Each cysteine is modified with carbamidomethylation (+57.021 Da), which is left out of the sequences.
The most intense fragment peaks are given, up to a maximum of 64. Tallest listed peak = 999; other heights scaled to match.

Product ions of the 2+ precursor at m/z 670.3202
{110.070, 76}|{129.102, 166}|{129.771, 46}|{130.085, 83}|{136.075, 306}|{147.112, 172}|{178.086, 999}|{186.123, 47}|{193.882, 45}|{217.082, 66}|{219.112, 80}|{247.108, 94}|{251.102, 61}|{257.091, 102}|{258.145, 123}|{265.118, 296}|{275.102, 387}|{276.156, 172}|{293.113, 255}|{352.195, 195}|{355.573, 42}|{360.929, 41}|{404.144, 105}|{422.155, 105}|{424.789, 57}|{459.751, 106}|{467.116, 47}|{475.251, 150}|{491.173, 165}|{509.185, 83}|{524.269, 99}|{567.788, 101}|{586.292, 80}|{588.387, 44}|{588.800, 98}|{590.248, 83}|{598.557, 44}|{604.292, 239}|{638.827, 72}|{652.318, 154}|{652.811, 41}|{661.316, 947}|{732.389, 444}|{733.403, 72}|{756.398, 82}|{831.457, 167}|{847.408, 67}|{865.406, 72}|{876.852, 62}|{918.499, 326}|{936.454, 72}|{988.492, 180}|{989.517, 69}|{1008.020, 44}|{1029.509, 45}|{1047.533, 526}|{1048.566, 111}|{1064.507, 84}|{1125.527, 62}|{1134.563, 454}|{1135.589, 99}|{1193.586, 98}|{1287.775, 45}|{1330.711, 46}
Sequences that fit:
* (+42.01)-YSESVKEAQEK, probability 0.99
Mods: acetylation on the N-terminus; Chemical formula: C57H90N14O23; Theoretical neutral mass: 1338.6303 Da; Precursor error: -3.3 ppm; Explained intensity: 74%; Cleavages seen: 9 of 10; Source protein: Tropomyosin beta chain (TPM2, P07951); Neutral mass: 1338.626 Da
Fragment assignments: 147.112 = y1 | 276.156 = y2 | 475.251 = y4 | 604.292 = y5 | 732.389 = y6 | 831.457 = y7 | 918.499 = y8 | 459.751 = y8++ | 1047.533 = y9 | 524.269 = y9++ | 1134.563 = y10 | 567.788 = y10++ | 293.113 = b2 | 422.155 = b3 | 509.185 = b4 | 865.406 = b7 | 129.102 = y1-H2O | 130.085 = y1-NH3 | 258.145 = y2-H2O | 586.292 = y5-H2O | 1029.509 = y9-H2O | 275.102 = b2-H2O | 404.144 = b3-H2O | 491.173 = b4-H2O | 590.248 = b5-H2O | 178.086 = a1 | 265.118 = a2 | 661.316 = precursor-H2O++ | 217.082 = int. SE | 136.075 = imm(Y)

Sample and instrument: Biological source: Homo sapiens. Proteins were subjected to digestion with trypsin. Fragmentation used: HCD.